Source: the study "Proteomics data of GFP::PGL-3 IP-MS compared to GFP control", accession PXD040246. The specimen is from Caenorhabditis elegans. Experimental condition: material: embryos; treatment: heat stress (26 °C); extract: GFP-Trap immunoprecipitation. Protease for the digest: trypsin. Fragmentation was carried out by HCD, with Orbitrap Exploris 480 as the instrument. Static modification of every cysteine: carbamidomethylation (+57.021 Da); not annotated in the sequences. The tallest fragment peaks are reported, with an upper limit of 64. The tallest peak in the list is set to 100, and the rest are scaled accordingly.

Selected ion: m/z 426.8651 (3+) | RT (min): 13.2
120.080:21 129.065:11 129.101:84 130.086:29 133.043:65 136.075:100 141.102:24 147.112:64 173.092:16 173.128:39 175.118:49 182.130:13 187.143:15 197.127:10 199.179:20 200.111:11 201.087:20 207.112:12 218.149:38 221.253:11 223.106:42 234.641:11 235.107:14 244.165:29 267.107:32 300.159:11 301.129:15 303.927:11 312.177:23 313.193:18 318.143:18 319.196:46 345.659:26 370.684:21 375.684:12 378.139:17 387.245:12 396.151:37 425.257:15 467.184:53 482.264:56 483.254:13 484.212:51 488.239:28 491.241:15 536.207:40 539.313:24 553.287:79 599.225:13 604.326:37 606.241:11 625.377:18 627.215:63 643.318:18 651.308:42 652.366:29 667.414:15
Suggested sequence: HEEACVAYTAK - 99%
Molecular formula: C54H83N15O19S | Error: +1.9 ppm | Bonds covered: 8 of 10 | Neutral mass: 1277.573 Da
Ions assigned: y1 147.112 | y2 218.149 | y3 319.196 | y4 482.264 | y6 652.366 | b2 267.107 | b3 396.151 | b4 467.184 | b5 627.215 | y1-H2O 129.101 | y1-NH3 130.086 | b3-H2O 378.139 | a5 599.225 | immonium C(cam) 133.043 | immonium Y 136.075